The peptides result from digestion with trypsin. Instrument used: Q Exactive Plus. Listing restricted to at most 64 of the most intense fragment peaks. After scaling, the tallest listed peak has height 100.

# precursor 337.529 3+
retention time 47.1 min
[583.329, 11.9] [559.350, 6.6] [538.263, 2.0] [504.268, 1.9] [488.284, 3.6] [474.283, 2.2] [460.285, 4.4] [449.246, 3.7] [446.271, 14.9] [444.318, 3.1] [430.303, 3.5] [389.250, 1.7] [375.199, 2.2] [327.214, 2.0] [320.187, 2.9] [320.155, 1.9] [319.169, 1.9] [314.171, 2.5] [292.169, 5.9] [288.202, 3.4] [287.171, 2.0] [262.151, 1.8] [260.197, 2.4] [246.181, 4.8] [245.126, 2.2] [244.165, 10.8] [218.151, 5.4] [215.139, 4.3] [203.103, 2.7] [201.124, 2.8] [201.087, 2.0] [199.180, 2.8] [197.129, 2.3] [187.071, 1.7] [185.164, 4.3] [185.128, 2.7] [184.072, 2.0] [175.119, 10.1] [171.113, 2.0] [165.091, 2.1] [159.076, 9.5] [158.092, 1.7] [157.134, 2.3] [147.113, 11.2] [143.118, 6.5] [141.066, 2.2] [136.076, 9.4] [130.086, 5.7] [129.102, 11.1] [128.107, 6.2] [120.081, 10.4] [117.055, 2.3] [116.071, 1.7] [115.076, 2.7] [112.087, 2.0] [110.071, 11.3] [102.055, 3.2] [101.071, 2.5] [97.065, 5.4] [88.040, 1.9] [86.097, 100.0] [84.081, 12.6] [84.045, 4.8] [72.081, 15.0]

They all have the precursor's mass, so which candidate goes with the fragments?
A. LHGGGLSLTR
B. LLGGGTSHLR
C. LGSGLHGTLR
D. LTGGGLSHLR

LGSGLHGTLR, labeled C. Counting the matched b and y ions gives 3 for A, 3 for B, 8 for C and 4 for D.

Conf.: 99%
Fragment ions: immonium L/I 86.097, y4 446.271, y5 583.329, immonium H 110.071, y1 175.119, internal GT 159.076, a2 143.118, y5^2+ 292.169, internal TL 215.139, y9^2+ 449.246, y2 288.202, internal TL-H2O 197.129, internal GT-H2O 141.066, immonium R-NH3 112.087, b2 171.113, y1-NH3 158.092, y3 389.250